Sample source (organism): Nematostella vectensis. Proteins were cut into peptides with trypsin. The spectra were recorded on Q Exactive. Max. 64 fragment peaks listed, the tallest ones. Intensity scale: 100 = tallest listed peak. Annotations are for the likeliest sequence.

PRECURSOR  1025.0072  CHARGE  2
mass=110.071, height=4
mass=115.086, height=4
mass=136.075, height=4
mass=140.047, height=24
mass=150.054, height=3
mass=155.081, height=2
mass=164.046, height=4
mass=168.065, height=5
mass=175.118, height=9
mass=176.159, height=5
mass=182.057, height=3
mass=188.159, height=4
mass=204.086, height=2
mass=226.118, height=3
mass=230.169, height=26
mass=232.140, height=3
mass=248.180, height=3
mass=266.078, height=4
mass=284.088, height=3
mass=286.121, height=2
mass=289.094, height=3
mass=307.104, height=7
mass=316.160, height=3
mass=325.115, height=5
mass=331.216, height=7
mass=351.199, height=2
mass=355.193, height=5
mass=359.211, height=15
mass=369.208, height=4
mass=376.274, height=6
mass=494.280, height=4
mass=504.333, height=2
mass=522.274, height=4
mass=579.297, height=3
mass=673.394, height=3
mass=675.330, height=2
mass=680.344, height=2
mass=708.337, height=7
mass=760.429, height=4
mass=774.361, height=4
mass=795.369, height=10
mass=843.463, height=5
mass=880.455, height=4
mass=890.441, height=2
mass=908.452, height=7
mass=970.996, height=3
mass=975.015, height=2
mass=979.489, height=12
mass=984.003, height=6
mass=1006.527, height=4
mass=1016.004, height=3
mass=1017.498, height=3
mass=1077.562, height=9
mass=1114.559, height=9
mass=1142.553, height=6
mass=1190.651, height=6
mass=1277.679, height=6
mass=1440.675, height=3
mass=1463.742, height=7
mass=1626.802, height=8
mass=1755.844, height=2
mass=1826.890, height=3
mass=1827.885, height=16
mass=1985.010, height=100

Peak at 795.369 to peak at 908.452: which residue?
Difference 113.083, in line with leucine or isoleucine (L/I) (residue mass 113.084).

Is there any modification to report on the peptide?
Yes. Reportable: a TMT 6/10/11-plex tag on the N-terminus and oxidation on M9.

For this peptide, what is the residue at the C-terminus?
Arginine (R)

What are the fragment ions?
m/z 175.118: y1
m/z 232.140: y2
m/z 673.394: y7
m/z 760.429: y8
m/z 359.211: b1
m/z 522.274: b2
m/z 579.297: b3
m/z 708.337: b4
m/z 795.369: b5
m/z 908.452: b6
m/z 979.489: b7
m/z 1142.553: b8
m/z 316.160: y3-NH3
m/z 843.463: y9-CH4SO
m/z 1006.527: y10-CH4SO
m/z 1077.562: y11-CH4SO
m/z 1190.651: y12-CH4SO
m/z 1277.679: y13-CH4SO
m/z 1463.742: y15-CH4SO
m/z 1626.802: y16-CH4SO
m/z 890.441: b6-H2O
m/z 1440.675: b12-CH4SO
m/z 331.216: a1
m/z 494.280: a2
m/z 680.344: a4
m/z 880.455: a6
m/z 1114.559: a8
m/z 1016.004: parent-H2O 2+
m/z 136.075: imm Y
m/z 230.169: cleaved tag

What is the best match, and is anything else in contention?
[+229.1629]-EYGESIAYM[+15.9949]SGAVLTGR
Est. probability: 0.99
Runners-up: -